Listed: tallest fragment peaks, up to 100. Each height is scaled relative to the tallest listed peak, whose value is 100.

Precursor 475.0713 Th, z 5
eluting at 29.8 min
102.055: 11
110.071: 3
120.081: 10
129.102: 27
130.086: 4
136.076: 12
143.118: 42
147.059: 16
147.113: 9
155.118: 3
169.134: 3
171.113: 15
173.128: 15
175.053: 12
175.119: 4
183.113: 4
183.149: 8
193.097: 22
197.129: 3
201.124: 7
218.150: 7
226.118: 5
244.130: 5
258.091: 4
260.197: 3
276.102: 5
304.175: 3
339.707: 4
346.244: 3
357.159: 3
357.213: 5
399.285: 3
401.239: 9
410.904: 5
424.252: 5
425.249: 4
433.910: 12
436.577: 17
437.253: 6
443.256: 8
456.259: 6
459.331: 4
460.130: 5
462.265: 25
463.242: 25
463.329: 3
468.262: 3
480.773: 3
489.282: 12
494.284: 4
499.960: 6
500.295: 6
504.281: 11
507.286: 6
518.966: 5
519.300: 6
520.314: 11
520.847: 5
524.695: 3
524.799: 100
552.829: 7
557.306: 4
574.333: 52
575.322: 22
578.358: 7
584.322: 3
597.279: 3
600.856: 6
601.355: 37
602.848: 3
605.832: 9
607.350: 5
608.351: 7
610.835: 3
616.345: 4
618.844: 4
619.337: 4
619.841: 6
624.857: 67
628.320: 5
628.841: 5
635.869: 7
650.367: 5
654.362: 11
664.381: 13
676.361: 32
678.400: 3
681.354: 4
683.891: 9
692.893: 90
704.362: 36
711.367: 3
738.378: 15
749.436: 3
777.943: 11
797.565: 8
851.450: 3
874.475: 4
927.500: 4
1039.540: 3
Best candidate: KDIFAELGLGGDDDKPKILKAK
Probability correct: 99%
Modifications: none | Elemental formula: C107H179N27O33 | Mass error: +1.8 ppm | Protein: Small ribosomal subunit protein uS11 (rpsK, B2UNG4) | Location: 44-65 | Species: Akkermansia muciniphila | Observed mass: 2370.320 Da | Residues whose order the peaks leave open: K1-D2, P16-I18
Fragment annotation: {"imm(E)": 102.055, "imm(F)": 120.081, "y_1-H2O": 129.102, "y_1-NH3": 130.086, "y_1": 147.113, "y_2-NH3": 201.124, "y_2": 218.150, "b_2-H2O": 226.118, "b_2": 244.130, "y_3": 346.244, "b_3": 357.213, "y_7^2": 399.285, "y_11^3": 424.252, "y_12^3": 443.256, "y_4": 459.331, "y_13^3": 462.265, "y_8^2": 463.329, "b_9^2": 494.284, "y_14^3": 499.960, "y_14^3 13C": 500.295, "b_4": 504.281, "y_15^3": 518.966, "y_15^3 13C": 519.300, "y_9^2": 520.847, "b_5-H2O": 557.306, "b_5": 575.322, "y_10^2": 578.358, "y_11^2": 635.869, "y_12^2": 664.381, "y_13-H2O^2": 683.891, "y_13^2": 692.893, "b_6": 704.362, "y_14^2": 749.436, "y_15^2": 777.943, "y_7": 797.565, "b_8": 874.475}

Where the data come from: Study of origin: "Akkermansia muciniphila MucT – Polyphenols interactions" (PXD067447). The sample was obtained from Akkermansia muciniphila ATCC BAA-835. Sample conditions: strain: MucT (ATCC BAA-835); material: cells; medium: basal medium; treatment: vehicle control; time: 21 h. Proteins were digested with trypsin. Spectra were recorded on Orbitrap Exploris 480 using HCD fragmentation.